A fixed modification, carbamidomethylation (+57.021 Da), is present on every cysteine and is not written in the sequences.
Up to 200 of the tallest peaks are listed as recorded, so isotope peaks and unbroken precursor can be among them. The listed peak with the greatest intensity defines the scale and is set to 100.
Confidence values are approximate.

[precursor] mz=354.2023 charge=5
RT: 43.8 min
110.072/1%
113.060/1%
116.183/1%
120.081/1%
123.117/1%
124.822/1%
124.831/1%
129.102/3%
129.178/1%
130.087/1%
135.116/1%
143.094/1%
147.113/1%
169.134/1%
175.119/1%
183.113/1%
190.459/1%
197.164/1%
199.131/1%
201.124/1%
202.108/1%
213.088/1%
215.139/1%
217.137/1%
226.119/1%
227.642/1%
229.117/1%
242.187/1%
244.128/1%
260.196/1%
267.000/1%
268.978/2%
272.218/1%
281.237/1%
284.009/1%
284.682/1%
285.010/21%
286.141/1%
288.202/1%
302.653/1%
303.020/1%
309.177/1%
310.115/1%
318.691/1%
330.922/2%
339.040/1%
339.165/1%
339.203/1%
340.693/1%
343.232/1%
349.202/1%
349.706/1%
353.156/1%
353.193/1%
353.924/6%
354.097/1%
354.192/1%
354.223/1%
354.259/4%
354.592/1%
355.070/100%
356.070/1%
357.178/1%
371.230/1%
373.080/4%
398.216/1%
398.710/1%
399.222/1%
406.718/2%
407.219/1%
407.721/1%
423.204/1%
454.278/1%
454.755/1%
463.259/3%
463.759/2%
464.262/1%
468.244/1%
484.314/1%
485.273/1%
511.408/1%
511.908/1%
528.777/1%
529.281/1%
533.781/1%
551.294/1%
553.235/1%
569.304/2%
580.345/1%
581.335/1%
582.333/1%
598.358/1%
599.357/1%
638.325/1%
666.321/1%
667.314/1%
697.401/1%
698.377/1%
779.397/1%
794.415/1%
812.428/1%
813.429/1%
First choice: IKLENLMLDKDGHIK (confidence 0.50) or LKLENLMLDKDGHIK (confidence 0.50)
Mass alone cannot separate the I and L versions.
Measured neutral mass: 1765.975 Da
Fragment ions (best match):
ion	m/z
imm. H	110.07
y1-H2O	129.10
y1-NH3	130.09
y1	147.11
b3-H2O²⁺	169.13
y3²⁺	199.13
y4²⁺	227.64
b2	242.19
y2	260.20
y8³⁺	309.18
int(DGH)	310.12
int(LEN-H2O)	339.17
y6-NH3²⁺	340.69
y6²⁺	349.20
y6²⁺ M+1	349.71
int(LEN)	357.18
int(KLE)	371.23
y7²⁺	406.72
y7²⁺ M+1	407.22
y7²⁺ M+2	407.72
y4	454.28
y8²⁺	463.26
y8²⁺ M+1	463.76
y8²⁺ M+2	464.26
b4	484.31
int(KLEN)	485.27
y9²⁺	528.78
y9²⁺ M+1	529.28
y5-H2O	551.29
y5	569.30
b5-H2O	580.35
b5-NH3	581.34
b5-NH3 M+1	582.33
b5	598.36
b5 M+1	599.36
y6	697.40
y7-H2O	794.42
y7	812.43
y7 M+1	813.43

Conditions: The sample was obtained from Homo sapiens. The fragmentation method was HCD.